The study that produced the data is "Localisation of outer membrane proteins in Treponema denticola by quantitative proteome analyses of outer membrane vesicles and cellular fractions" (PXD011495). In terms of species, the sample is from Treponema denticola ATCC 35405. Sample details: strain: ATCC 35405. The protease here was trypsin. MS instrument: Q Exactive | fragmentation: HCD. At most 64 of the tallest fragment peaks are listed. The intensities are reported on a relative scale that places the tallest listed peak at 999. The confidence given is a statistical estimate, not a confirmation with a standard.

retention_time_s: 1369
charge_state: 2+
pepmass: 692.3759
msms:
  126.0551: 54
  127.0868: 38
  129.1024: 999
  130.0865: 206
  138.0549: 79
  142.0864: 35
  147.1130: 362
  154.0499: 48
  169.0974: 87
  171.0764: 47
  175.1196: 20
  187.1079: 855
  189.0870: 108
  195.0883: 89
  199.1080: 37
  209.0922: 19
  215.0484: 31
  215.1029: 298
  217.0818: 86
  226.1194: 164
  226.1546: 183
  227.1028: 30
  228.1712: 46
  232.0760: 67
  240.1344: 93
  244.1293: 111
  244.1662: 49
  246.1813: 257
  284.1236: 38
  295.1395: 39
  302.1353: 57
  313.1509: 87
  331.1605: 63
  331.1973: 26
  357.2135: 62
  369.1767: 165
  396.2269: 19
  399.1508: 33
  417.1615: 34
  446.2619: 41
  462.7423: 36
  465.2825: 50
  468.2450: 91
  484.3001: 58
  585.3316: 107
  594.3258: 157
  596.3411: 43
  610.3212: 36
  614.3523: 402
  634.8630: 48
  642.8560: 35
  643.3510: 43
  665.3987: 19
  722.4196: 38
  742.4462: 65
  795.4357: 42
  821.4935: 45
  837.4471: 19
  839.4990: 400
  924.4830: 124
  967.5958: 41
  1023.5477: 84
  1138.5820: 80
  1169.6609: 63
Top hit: DVSDKPKPAAEVK [0.99]
PTMs: none
Formula: C60H102N16O21
Monoisotopic mass: 1382.7405 Da
Precursor error: -2.4 ppm
Matched intensity: 79%
Precursor neutral mass: 1382.737 Da
Residues the ladder does not order: P8-A9, A10-E11
Interpreted peaks: 129.1024 y1-H2O, 130.0865 y1-NH3, 147.1130 y1, 169.0974 internal-PA, 187.1079 a2, 215.1029 b2, 226.1546 internal-KP, 228.1712 y2-H2O, 240.1344 internal-PAA, 244.1293 internal-DK, 246.1813 y2, 284.1236 b3-H2O, 302.1353 b3, 313.1509 internal-SDK-H2O, 331.1605 internal-SDK, 357.2135 y3-H2O, 369.1767 internal-PAAE, 399.1508 b4-H2O, 417.1615 b4, 446.2619 y4, 465.2825 internal-PKPAA, 468.2450 internal-PAAEV, 484.3001 y9 2+, 585.3316 y11 2+, 594.3258 internal-PKPAAE, 596.3411 y6-H2O, 610.3212 b12-H2O 2+, 614.3523 y6, 634.8630 y12 2+, 742.4462 y7, 821.4935 y8-H2O, 839.4990 y8, 967.5958 y9, 1138.5820 b11, 1169.6609 y11